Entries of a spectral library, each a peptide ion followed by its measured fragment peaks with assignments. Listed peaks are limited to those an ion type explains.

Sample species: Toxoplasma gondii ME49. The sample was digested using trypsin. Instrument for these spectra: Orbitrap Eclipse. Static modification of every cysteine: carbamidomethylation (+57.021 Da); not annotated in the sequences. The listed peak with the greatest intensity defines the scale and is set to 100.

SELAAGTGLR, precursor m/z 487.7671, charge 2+
84.044	7	immonium E-H2O
86.096	100	immonium L/I
102.055	6	immonium E
157.133	7	int(LA-CO)
158.093	4	y1-NH3+
175.119	10	y1+
185.128	9	int(LA)
189.087	34	a2+
217.082	68	b2+
312.155	6	b3-H2O+
330.166	22	b3+
345.225	5	y3+
401.204	5	b4+
446.273	5	y4+
503.294	35	y5+
574.331	70	y6+
628.342	5	y7-NH3+
645.367	79	y7+
758.450	55	y8+
Reliability: firm, 99%

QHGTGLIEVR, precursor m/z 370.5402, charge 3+
84.044	6	immonium E-H2O
86.096	100	immonium L/I
102.055	3	immonium E
110.071	10	immonium H
158.092	14	y1-NH3+
175.119	34	y1+
193.113	2	y3-H2O++
195.087	4	int(HG)
201.123	10	int(EV-CO)
215.139	7	int(IE-CO)
229.118	3	int(EV)
243.134	5	int(IE)
248.114	13	b2-H2O+
249.098	19	b2-NH3+
257.161	9	y2-NH3+
258.660	3	y4++
266.126	5	b2+
274.187	60	y2+
306.121	5	b3-NH3+
385.220	15	y3-H2O+
386.206	4	y3-NH3+
403.230	69	y3+
407.167	5	b4-NH3+
463.205	15	b5-H2O+
464.190	19	b5-NH3+
481.215	15	b5+
516.315	37	y4+
566.305	6	a6+
576.289	9	b6-H2O+
577.278	4	b6-NH3+
594.300	20	b6+
Reliability: firm, 99%

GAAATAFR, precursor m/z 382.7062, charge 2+
74.060	2	immonium T
101.071	80	a2+
112.086	4	immonium R-NH3
115.086	29	int(AA-CO)
120.081	14	immonium F
129.066	76	b2+
143.082	19	int(AA)
145.097	5	int(AT-CO)
155.081	36	int(AT-H2O)
158.092	9	y1-NH3+
173.092	8	int(AT)
175.119	38	y1+
191.118	5	int(AF-CO)
200.103	44	b3+
219.113	5	int(AF)
226.119	12	int(AAT-H2O)
244.130	5	int(AAT)
247.639	3	y4++
274.153	13	y5-H2O++
305.161	23	y2-NH3+
309.672	10	y6-H2O++
320.161	2	int(TAF)
322.188	17	y2+
373.702	5	prec-H2O++
376.198	9	y3-NH3+
393.225	35	y3+
476.262	3	y4-H2O+
477.245	6	y4-NH3+
494.272	100	y4+
547.299	18	y5-H2O+
548.283	4	y5-NH3+
565.309	90	y5+
618.334	15	y6-H2O+
619.319	2	y6-NH3+
636.346	89	y6+
Reliability: firm, 99%